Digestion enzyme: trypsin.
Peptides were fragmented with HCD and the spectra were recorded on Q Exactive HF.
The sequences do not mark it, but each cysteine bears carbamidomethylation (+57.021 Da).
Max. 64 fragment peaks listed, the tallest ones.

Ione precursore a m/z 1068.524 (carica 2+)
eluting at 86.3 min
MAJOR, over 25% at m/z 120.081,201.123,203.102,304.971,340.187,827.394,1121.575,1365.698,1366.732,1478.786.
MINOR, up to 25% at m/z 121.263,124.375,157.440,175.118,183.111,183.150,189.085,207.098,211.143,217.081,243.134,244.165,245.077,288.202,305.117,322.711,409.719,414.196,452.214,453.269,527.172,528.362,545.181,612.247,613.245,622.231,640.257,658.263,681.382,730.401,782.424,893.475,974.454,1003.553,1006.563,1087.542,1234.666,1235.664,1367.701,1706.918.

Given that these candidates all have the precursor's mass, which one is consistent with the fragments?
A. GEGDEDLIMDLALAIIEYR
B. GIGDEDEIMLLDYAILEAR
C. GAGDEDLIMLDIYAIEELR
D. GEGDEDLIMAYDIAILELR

The answer is GAGDEDLIMLDIYAIEELR, option C. Number of matched b and y ions: 1 for A, 1 for B, 12 for C and 2 for D.

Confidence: 99%
Peak assignments:
- y(1), 175.118
- y(2), 288.202
- y(6), 730.401
- y(7), 893.475
- y(8), 1006.563
- y(9), 1121.575
- y(10), 1234.666
- y(11), 1365.698
- y(12), 1478.786
- y(14), 1706.918
- b(6), 545.181
- b(7), 658.263
- b(6)-H2O, 527.172
- b(7)-H2O, 640.257
- y(10) iso1, 1235.664